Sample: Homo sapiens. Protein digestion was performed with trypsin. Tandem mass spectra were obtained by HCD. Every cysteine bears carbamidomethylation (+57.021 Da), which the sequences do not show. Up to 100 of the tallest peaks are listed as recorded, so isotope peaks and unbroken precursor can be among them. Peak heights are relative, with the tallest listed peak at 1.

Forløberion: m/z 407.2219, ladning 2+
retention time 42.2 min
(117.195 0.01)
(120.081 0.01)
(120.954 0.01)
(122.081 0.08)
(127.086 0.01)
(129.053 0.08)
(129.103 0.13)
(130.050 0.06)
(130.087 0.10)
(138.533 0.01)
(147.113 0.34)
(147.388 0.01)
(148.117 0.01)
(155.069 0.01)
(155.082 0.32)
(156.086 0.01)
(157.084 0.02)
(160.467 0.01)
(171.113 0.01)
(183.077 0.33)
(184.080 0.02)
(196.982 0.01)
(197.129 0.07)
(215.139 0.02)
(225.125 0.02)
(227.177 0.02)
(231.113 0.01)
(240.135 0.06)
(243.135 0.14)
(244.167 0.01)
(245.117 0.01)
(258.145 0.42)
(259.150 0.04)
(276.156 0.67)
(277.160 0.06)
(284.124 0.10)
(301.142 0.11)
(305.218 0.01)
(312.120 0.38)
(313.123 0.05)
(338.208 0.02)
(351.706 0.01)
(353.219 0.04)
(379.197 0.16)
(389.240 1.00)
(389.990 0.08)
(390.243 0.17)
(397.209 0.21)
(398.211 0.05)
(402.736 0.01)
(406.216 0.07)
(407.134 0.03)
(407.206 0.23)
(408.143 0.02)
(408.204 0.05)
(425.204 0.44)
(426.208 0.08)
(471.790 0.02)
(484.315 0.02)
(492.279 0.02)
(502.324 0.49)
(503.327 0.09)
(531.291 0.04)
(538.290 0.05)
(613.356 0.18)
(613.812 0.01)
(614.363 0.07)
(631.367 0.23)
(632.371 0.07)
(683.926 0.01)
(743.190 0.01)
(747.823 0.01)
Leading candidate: (-17.03)-QAELLEK
Est. probability: 0.99
Modified residues: cyclisation to pyroglutamate on the N-terminus
Formula: C36H60N8O13
Calculated mass: 812.4280 Da
Error: +1.6 ppm
Bond coverage: 6 of 6
Fragment ions:
129.103 → y1-H2O+
130.087 → y1-NH3+
147.113 → y1+
148.117 → y1+ isotope
155.082 → a2+
156.086 → a2+ isotope
183.077 → b2+
184.080 → b2+ isotope
215.139 → EL-CO internal
225.125 → EL-H2O internal
227.177 → LL internal
243.135 → EL internal
258.145 → y2-H2O+
259.150 → y2-H2O+ isotope
276.156 → y2+
277.160 → y2+ isotope
284.124 → a3+
312.120 → b3+
313.123 → b3+ isotope
351.706 → y6++
389.240 → y3+
390.243 → y3+ isotope
397.209 → a4+
398.211 → a4+ isotope
425.204 → b4+
426.208 → b4+ isotope
484.315 → y4-H2O+
502.324 → y4+
503.327 → y4+ isotope
538.290 → b5+
613.356 → y5-H2O+
614.363 → y5-H2O+ isotope
631.367 → y5+
632.371 → y5+ isotope